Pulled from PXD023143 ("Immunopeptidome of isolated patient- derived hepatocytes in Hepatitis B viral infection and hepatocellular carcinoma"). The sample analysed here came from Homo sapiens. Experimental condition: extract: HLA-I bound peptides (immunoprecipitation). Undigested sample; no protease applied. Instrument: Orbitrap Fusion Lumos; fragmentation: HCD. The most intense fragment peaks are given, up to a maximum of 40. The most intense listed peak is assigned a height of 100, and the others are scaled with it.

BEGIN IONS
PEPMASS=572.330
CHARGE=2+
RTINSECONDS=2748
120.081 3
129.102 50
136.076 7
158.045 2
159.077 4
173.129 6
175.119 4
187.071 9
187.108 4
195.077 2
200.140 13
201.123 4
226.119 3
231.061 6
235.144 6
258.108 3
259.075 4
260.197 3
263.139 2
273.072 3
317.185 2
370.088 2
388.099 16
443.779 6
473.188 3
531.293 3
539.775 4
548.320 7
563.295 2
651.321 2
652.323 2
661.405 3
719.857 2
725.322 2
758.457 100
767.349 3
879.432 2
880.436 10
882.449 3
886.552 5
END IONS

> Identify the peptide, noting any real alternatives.
DAAKPLPIYR
How sure: confident

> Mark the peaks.
imm(Y) (136.076), a2 (159.077), y1 (175.119), b2 (187.071), int AK (200.140), b3 (258.108), y7++ (443.779), y4-NH3 (531.293), y4 (548.320), y5 (661.405), y6 (758.457), y7 (886.552)